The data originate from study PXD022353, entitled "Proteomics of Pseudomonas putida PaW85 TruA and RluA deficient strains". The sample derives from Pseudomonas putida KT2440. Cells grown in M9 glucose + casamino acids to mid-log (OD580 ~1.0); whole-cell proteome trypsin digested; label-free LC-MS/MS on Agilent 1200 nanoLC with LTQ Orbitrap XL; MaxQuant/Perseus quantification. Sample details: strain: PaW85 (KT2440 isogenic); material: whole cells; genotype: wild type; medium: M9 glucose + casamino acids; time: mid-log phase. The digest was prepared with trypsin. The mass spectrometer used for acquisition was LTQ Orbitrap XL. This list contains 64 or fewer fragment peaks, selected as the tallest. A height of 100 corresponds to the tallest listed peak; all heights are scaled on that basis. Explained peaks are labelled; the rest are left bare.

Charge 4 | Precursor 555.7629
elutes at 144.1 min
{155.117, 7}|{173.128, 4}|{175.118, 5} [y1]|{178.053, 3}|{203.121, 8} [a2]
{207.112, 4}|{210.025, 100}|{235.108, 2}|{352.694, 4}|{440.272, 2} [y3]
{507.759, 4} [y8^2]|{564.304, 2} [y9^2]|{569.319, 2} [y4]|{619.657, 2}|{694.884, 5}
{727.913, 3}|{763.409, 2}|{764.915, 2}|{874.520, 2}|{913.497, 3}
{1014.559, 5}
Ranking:
  VMDPAC[+57.0215]GTGGFLTC[+57.0215]AIEHKR (90%)
Mass error: -2.7 ppm
Cleavages seen: 5 of 19
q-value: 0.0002
Protein match: site-specific DNA-methyltransferase (adenine-specific) (hsdM, Q88DS8)
Position in protein: 186-205
Organism: Pseudomonas putida
Observed mass: 2219.022 Da